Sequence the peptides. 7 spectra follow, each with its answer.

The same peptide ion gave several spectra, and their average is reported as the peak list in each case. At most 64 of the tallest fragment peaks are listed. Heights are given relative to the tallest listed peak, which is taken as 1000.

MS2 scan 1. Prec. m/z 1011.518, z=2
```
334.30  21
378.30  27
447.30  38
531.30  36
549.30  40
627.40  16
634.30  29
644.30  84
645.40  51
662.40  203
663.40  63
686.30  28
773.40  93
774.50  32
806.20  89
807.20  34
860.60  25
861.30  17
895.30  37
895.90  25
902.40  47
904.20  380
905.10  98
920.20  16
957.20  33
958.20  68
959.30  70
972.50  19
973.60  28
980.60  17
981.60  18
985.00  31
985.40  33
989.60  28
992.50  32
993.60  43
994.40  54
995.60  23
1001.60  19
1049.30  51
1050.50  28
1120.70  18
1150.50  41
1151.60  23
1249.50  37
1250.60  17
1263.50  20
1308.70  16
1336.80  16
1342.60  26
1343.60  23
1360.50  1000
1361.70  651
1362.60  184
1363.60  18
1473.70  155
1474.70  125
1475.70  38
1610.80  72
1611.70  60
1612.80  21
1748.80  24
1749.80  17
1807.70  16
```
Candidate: SQPVHLPLTFESGPEEVR, probability 99%
Intensity explained: 72%; Order not fixed by the main ion series: S1-Q2, P3-V4, G13-E16, V17-R18
Matched peaks:
686.30	y6
773.40	y7 +S
902.40	y8 +E
1150.50	y10 +TF
1263.50	y11 +L
1360.50	y12 +P
1473.70	y13 +L
1610.80	y14 +H
806.20	y14 2+
904.20	y16 2+ +PV
549.30	b5
662.40	b6 +L
973.60	b9 +PLT
1249.50	b11 +FE
1748.80	b16
1342.60	y12-H2O
531.30	b5-H2O
644.30	b6-H2O
634.30	a6
663.40	b6 isotope
774.50	y7 isotope
1151.60	y10 isotope
1250.60	b11 isotope
1361.70	y12 isotope
1474.70	y13 isotope
1611.70	y14 isotope
1749.80	b16 isotope

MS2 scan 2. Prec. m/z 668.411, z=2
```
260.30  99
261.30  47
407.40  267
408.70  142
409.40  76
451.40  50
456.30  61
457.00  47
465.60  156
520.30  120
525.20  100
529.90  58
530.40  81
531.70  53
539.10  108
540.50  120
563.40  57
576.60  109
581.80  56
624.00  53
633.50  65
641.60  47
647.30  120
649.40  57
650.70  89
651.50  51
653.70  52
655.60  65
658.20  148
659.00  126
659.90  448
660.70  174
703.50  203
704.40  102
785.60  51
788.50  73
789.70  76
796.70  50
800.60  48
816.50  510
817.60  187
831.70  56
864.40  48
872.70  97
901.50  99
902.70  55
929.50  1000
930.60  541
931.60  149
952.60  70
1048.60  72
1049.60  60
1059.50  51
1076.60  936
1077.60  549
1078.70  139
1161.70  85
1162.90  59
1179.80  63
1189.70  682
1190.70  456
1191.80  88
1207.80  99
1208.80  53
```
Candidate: RALAQYLLFLK, probability 99%
Intensity explained: 69%; Protein: Peroxisomal membrane protein 2 (Pxmp2, Q07066); Order not fixed by the main ion series: A2-Q5
Matched peaks:
260.30	y2 +LK
407.40	y3 +F
520.30	y4 +L
633.50	y5 +L
796.70	y6 +Y
1179.80	y10
540.50	b5
703.50	b6 +Y
816.50	b7 +L
408.70	b7 2+
929.50	b8 +L
1076.60	b9 +F
539.10	b9 2+
1189.70	b10 +L
1059.50	b9-NH3
788.50	a7
1048.60	a9
1161.70	a10 or y10-H2O
659.90	precursor-H2O 2+
704.40	b6 isotope
817.60	b7 isotope
930.60	b8 isotope
1077.60	b9 isotope
1190.70	b10 isotope

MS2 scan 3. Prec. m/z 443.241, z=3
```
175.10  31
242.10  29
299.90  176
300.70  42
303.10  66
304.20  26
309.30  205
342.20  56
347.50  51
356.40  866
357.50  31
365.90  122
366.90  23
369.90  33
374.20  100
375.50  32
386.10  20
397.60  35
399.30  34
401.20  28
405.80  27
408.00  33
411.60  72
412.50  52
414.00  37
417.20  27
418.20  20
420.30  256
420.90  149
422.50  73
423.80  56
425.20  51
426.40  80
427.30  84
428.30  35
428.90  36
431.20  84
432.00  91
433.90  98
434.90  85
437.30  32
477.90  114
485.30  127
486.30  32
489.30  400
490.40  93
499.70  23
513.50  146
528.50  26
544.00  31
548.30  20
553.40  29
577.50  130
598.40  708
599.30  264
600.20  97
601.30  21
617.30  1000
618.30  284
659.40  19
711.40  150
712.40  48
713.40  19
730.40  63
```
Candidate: RAEQLLQDAQR, probability 99%
Intensity explained: 71%; Protein: Laminin subunit beta-2 (Lamb2, P15800); Order not fixed by the main ion series: R1-Q4
Matched peaks:
175.10	y1 +R
374.20	y3 +AQ
489.30	y4 +D
617.30	y5 +Q
309.30	y5 2+
730.40	y6 +L
365.90	y6 2+
485.30	b4
598.40	b5 +L
299.90	b5 2+
711.40	b6 +L
356.40	b6 2+
420.30	b7 2+ +Q
477.90	b8 2+ +D
513.50	b9 2+ +A
577.50	b10 2+ or y10-H2O 2+
490.40	y4 isotope
599.30	b5 isotope
618.30	y5 isotope

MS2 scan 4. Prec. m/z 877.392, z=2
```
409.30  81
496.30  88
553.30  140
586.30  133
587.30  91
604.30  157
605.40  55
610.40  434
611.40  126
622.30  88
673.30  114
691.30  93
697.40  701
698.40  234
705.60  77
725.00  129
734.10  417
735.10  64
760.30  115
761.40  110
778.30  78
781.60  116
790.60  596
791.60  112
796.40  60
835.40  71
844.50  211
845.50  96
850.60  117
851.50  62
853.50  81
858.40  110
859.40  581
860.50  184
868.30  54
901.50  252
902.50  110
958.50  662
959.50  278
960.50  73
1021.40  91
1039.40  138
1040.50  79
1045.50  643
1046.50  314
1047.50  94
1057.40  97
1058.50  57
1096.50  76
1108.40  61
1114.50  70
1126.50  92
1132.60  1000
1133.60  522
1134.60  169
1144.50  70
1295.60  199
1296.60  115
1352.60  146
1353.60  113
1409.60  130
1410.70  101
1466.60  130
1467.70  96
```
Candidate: SSLGGGYSSGGFSGGSFSR, probability 99%
Intensity explained: 79%; Protein: Keratin, type I cytoskeletal 10 (Krt10, Q6IFW6); Order not fixed by the main ion series: F17-R19
Matched peaks:
409.30	y3 +FSR
496.30	y4 +S
553.30	y5 +G
610.40	y6 +G
697.40	y7 +S
844.50	y8 +F
901.50	y9 +G
958.50	y10 +G
1045.50	y11 +S
1132.60	y12 +S
1295.60	y13 +Y
1352.60	y14 +G
1409.60	y15 +G
705.60	y15 2+
1466.60	y16 +G
734.10	y16 2+
790.60	y17 2+ +L
622.30	b7
796.40	b9 +SS
853.50	b10 +G
1057.40	b12 +GF
1144.50	b13 +S
1114.50	y12-H2O
725.00	y16-H2O 2+
604.30	b7-H2O
691.30	b8-H2O
778.30	b9-H2O
835.40	b10-H2O
1039.40	b12-H2O
1126.50	b13-H2O
868.30	precursor-H2O 2+
605.40	b7-H2O isotope
611.40	y6 isotope
698.40	y7 isotope
845.50	y8 isotope
902.50	y9 isotope
959.50	y10 isotope
1046.50	y11 isotope
1058.50	b12 isotope
1133.60	y12 isotope
1296.60	y13 isotope
1353.60	y14 isotope
1410.70	y15 isotope
1467.70	y16 isotope

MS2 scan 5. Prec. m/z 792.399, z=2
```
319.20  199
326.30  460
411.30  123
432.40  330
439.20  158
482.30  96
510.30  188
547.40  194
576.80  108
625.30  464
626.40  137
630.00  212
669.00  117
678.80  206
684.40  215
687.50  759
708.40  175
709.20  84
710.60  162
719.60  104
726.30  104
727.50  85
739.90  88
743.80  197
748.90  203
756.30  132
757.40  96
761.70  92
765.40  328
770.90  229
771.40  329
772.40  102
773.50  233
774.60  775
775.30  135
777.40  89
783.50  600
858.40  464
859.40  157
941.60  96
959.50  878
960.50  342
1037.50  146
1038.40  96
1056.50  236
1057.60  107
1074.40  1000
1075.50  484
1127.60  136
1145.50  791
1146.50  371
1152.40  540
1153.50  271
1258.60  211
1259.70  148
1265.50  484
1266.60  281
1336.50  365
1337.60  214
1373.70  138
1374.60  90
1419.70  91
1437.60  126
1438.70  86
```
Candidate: PLDLADTSSHDIATK, probability 99%
Intensity explained: 81%; Order not fixed by the main ion series: none
Matched peaks:
319.20	y3 +ATK
432.40	y4 +I
547.40	y5 +D
684.40	y6 +H
771.40	y7 +S
858.40	y8 +S
959.50	y9 +T
1074.40	y10 +D
1145.50	y11 +A
1258.60	y12 +L
630.00	y12 2+
1373.70	y13 +D
687.50	y13 2+
743.80	y14 2+ +L
326.30	b3 +PLD
439.20	b4 +L
510.30	b5 +A
625.30	b6 +D
726.30	b7 +T
1037.50	b10 +SSH
1152.40	b11 +D
1265.50	b12 +I
1336.50	b13 +A
669.00	b13 2+
1437.60	b14 +T
1056.50	y10-H2O
1127.60	y11-H2O
708.40	b7-H2O
1419.70	b14-H2O
411.30	a4
482.30	a5
783.50	precursor-H2O 2+
626.40	b6 isotope
772.40	y7 isotope
859.40	y8 isotope
960.50	y9 isotope
1038.40	b10 isotope
1057.60	y10-H2O isotope
1075.50	y10 isotope
1146.50	y11 isotope
1153.50	b11 isotope
1259.70	y12 isotope
1266.60	b12 isotope
1337.60	b13 isotope
1374.60	y13 isotope
1438.70	b14 isotope

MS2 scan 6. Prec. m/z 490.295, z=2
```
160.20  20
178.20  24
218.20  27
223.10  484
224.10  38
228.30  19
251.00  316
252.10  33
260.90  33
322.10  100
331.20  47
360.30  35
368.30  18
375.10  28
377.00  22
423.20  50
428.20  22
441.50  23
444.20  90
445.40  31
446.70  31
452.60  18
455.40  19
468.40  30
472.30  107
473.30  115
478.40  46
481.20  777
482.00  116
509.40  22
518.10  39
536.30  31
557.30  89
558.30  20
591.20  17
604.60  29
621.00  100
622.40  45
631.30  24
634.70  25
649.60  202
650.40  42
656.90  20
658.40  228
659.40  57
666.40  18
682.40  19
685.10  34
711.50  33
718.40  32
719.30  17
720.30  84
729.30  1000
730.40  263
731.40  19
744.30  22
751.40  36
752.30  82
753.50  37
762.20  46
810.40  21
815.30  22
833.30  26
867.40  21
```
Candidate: SYATIILAK, probability 99%
Intensity explained: 68%; Protein: Microsomal glutathione S-transferase 1 (Mgst1, P08011); Order not fixed by the main ion series: A8-K9
Matched peaks:
218.20	y2 +AK
331.20	y3 +L
444.20	y4 +I
557.30	y5 +I
658.40	y6 +T
729.30	y7 +A
446.70	y8 2+ +Y
251.00	b2 +SY
322.10	b3 +A
423.20	b4 +T
536.30	b5 +I
711.50	y7-H2O
518.10	b5-H2O
631.30	b6-H2O
744.30	b7-H2O
815.30	b8-H2O
223.10	a2
481.20	precursor-H2O 2+
445.40	y4 isotope
558.30	y5 isotope
659.40	y6 isotope
730.40	y7 isotope

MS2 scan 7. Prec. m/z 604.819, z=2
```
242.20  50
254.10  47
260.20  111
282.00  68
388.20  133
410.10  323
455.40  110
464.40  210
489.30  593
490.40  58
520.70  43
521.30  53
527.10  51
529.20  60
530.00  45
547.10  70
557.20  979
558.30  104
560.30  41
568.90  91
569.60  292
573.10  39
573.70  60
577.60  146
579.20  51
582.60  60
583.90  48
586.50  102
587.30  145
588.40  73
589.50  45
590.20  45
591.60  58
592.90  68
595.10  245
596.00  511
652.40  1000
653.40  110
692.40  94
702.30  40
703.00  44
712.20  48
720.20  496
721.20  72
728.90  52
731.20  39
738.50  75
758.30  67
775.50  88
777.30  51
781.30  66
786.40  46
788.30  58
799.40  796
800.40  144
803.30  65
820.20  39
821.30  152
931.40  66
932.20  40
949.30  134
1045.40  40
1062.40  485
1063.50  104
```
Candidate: Q(-17.03)GIQFYTQLK, probability 99%
Intensity explained: 73%; Protein: Methylmalonate-semialdehyde/malonate-semialdehyde dehydrogenase [acylating], mitochondrial (Aldh6a1, Q02253); Order not fixed by the main ion series: Q1-I3
Matched peaks:
260.20	y2 +LK
388.20	y3 +Q
489.30	y4 +T
652.40	y5 +Y
799.40	y6 +F
464.40	y7 2+ +Q
282.00	b3 +Q(-17.03)GI
410.10	b4 +Q
557.20	b5 +F
720.20	b6 +Y
821.30	b7 +T
949.30	b8 +Q
1062.40	b9 +L
242.20	y2-H2O
781.30	y6-H2O
455.40	y7-H2O 2+
702.30	b6-H2O
803.30	b7-H2O
931.40	b8-H2O
1045.40	b9-NH3
254.10	a3
529.20	a5
596.00	precursor-H2O 2+
490.40	y4 isotope
558.30	b5 isotope
653.40	y5 isotope
721.20	b6 isotope
800.40	y6 isotope
1063.50	b9 isotope

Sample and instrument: Derived from Rattus norvegicus. Fragmentation was carried out by CID. Low-resolution MS/MS; allow 0.5 m/z on fragment masses.